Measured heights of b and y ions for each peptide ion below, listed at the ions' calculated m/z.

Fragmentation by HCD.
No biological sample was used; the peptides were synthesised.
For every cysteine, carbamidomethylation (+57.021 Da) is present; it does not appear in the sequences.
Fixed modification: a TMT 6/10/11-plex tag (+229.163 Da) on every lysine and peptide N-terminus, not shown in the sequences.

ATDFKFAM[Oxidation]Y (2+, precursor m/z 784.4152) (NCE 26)
301.207 21 b1
329.117 5 y2
400.154 2 y3
402.255 10 b2
511.308 21 b5^2
517.282 100 b3
547.222 2 y4
584.842 33 b6^2
620.361 77 b7^2
664.350 7 b4
693.878 55 b8^2
904.480 3 y5
1021.608 4 b5
1051.548 42 y6
1166.575 5 y7
1168.677 4 b6
1239.714 7 b7
1267.623 13 y8

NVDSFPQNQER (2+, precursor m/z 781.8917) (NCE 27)
175.119 34 y1
304.162 3 y2
344.213 28 b1
432.220 2 y3
443.282 23 b2
546.263 2 y4
558.308 100 b3
645.341 16 b4
771.374 33 y6
792.409 51 b5
889.462 2 b6
918.443 6 y7
1005.475 51 y8
1017.520 5 b7
1120.502 11 y9
1131.563 3 b8
1219.570 7 y10
1259.622 2 b9
1388.664 7 b10

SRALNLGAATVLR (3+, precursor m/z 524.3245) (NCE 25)
175.119 73 y1
237.155 5 b2^2
329.216 6 b4^2
386.237 20 b5^2
442.779 23 b6^2
471.290 11 b7^2
488.319 23 y4
506.809 19 b8^2
514.317 18 y10^2
542.327 23 b9^2
559.356 27 y5
592.851 52 b10^2
630.393 19 y6
642.385 100 b11^2
687.415 59 y7
698.927 87 b12^2
800.499 16 y8
914.542 7 y9